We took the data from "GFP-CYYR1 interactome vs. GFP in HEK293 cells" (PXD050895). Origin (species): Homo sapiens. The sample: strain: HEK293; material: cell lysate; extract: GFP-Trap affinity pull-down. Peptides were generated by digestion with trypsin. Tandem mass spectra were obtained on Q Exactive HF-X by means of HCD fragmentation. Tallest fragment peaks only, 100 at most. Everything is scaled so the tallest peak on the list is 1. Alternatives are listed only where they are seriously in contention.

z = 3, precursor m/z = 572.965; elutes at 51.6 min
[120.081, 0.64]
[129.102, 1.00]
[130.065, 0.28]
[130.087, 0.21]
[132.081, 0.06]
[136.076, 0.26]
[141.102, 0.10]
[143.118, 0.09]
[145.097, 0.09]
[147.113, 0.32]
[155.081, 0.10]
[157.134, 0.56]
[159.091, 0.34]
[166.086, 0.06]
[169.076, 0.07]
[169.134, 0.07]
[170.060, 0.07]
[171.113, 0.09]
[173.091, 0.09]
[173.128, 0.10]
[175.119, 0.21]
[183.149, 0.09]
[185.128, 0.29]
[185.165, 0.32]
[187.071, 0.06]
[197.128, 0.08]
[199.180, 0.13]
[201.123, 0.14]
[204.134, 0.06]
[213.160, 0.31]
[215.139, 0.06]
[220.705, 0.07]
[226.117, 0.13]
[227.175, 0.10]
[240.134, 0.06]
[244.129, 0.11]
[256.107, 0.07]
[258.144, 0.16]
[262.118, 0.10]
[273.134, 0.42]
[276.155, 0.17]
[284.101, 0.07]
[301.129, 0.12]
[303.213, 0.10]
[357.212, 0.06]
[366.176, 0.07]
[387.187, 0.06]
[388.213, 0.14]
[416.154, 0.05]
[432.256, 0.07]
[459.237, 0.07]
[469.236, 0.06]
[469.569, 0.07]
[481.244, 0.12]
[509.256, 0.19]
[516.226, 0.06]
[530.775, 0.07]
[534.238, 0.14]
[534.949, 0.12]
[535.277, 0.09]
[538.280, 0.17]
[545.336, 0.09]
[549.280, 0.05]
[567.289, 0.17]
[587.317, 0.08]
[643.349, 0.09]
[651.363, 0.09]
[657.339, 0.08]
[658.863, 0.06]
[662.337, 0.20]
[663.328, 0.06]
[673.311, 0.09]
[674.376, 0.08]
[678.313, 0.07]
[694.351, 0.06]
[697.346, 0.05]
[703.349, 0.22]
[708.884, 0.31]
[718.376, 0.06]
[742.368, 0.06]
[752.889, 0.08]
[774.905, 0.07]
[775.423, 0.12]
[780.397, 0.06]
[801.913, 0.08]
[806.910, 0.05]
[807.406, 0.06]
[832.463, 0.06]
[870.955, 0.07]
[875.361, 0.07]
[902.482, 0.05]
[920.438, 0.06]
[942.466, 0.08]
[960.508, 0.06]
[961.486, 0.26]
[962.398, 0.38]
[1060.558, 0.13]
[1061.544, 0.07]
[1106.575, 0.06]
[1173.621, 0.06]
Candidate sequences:
* NWDKLVGEIKEEEK (99%)
Elemental formula: C76H121N19O26
Bonds covered: 11 of 13
Source protein: Protein SGT1 homolog (SUGT1, Q9Y2Z0)
Location: 286-299
Species: Homo sapiens
Explained peaks:
129.102	y1-H2O
130.087	y1-NH3
147.113	y1
159.091	immonium W
258.144	y2-H2O
273.134	a2
276.155	y2
284.101	b2-NH3
301.129	b2
357.212	int(DKL)
387.187	y3-H2O
388.213	y6(2+)
416.154	b3
481.244	y8(2+)
516.226	y4-H2O
530.775	y9(2+)
534.238	y4
534.949	y13(3+)
567.289	precursor-NH3(3+)
587.317	y10(2+)
651.363	y11(2+)
657.339	b5
662.337	y5
708.884	y12(2+)
775.423	y6
801.913	y13(2+)
942.466	b8
961.486	y8
1060.558	y9
1173.621	y10